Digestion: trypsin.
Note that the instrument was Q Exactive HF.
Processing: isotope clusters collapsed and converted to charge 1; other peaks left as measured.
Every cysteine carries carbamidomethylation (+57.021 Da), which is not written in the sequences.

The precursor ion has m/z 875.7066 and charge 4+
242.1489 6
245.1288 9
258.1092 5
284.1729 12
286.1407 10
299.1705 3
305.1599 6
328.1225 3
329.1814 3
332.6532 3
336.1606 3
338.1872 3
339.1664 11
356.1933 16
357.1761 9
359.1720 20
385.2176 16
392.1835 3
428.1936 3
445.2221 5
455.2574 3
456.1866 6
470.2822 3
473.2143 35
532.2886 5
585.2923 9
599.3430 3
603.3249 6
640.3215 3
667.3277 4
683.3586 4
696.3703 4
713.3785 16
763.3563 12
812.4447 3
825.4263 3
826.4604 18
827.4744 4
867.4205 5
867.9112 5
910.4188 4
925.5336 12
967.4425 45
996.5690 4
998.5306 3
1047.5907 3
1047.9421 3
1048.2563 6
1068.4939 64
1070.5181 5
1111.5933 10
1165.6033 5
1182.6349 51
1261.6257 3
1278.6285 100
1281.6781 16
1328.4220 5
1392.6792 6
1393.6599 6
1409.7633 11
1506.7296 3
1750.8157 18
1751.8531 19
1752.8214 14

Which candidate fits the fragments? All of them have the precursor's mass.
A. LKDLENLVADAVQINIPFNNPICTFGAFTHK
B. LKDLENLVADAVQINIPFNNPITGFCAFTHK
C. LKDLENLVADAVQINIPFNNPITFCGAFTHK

B (LKDLENLVADAVQINIPFNNPITGFCAFTHK). Counting the matched b and y ions gives 17 for A, 20 for B and 18 for C.

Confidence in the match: very strong, 99%
Fragment assignments:
y2 284.1729
y3 385.2176
y4 532.2886
y5 603.3249
y6 763.3563
y7 910.4188
y8 967.4425
y9 1068.4939
y11 1278.6285
y12 1392.6792
y13 1506.7296
y15 1750.8157
b5 599.3430
b6 713.3785
b7 826.4604
b8 925.5336
b9 996.5690
b10 1111.5933
b11 1182.6349
b13 1409.7633
y11-NH3 1261.6257
y15-NH3^2+ 867.4205
b11-NH3 1165.6033
b13-H2O^2+ 696.3703
internal QI 242.1489
internal PF 245.1288
internal ADA 258.1092
internal VAD 286.1407
internal AVQ 299.1705
internal LEN-H2O 339.1664
internal QIN 356.1933
internal LEN 357.1761
internal PFN 359.1720
internal VQIN 455.2574
internal PFNN 473.2143